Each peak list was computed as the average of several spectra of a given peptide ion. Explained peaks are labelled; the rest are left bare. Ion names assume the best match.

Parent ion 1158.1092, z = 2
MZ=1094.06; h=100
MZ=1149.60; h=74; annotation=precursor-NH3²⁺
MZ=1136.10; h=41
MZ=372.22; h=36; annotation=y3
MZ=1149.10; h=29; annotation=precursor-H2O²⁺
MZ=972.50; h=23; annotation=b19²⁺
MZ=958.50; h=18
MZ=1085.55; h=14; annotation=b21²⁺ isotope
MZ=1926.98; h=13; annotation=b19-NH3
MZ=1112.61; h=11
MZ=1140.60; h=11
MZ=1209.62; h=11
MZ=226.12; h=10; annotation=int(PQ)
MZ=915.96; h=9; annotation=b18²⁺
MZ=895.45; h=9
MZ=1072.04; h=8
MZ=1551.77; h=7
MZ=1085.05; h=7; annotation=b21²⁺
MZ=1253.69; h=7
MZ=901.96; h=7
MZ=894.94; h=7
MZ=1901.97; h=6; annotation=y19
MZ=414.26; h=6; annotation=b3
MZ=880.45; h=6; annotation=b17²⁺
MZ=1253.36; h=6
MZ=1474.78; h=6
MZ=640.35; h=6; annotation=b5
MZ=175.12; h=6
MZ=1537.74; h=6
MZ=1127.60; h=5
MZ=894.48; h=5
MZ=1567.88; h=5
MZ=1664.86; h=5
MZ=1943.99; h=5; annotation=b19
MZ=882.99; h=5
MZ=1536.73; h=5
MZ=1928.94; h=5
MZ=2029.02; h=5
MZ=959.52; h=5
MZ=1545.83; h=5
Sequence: TRRPEVMGGLGGFGALC(cam)ALPQK (fairly confident, 90%)
Theoretical neutral mass: 2314.2038 Da | Explained intensity: 44% | Protein: Phosphoribosylformylglycinamidine cyclo-ligase (purM, P08178) | Protein's organism: Escherichia coli | Residues the ladder does not order: T1-R3, P4-E5, V6-C17, P20-Q21

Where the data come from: This one is from Escherichia coli. Fragmentation = HCD.